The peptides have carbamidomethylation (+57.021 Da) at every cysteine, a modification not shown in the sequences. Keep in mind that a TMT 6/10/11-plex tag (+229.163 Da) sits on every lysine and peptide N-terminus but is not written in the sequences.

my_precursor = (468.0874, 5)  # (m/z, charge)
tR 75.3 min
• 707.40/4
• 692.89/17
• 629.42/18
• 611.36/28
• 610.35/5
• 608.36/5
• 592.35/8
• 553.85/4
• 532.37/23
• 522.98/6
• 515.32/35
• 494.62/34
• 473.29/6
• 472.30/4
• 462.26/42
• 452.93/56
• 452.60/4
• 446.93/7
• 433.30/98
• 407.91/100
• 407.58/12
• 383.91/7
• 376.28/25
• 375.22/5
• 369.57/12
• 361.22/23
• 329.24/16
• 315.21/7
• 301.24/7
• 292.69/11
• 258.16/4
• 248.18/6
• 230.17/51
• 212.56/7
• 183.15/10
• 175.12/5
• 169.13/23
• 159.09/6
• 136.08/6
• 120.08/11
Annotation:
m/z 376.28: y1+
m/z 433.30: y2+
m/z 532.37: y3+
m/z 629.42: y4+
m/z 315.21: y4++
m/z 329.24: b1+
m/z 515.32: b2+
m/z 375.22: b4++
m/z 553.85: b5++
m/z 369.57: b5+++
m/z 611.36: b6++
m/z 407.91: b6+++
m/z 692.89: b7++
m/z 462.26: b7+++
m/z 494.62: b8+++
m/z 301.24: a1+
m/z 473.29: int. KD
m/z 610.35: int. HKD
m/z 707.40: int. PHKD
m/z 136.08: Imm-Y
m/z 159.09: Imm-W
m/z 230.17: whole tag
Leading candidate: VWPHKDYPLIPVGK
Probability correct: 0.99
Also possible: none in contention
Mods: only the fixed ones
Formula: C105[13C]12H181N22[15N]3O24
Calculated monoisotopic mass: 2335.4025 Da
Bond coverage: 11 of 13
Taxon: Mus musculus
Measured neutral mass: 2335.401 Da

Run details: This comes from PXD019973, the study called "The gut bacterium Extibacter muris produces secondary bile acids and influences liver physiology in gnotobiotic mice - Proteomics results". Organism of origin: Mus musculus. Conditions of this sample: material: liver. The peptides come from proteins digested with trypsin. Acquisition instrument: Q Exactive HF.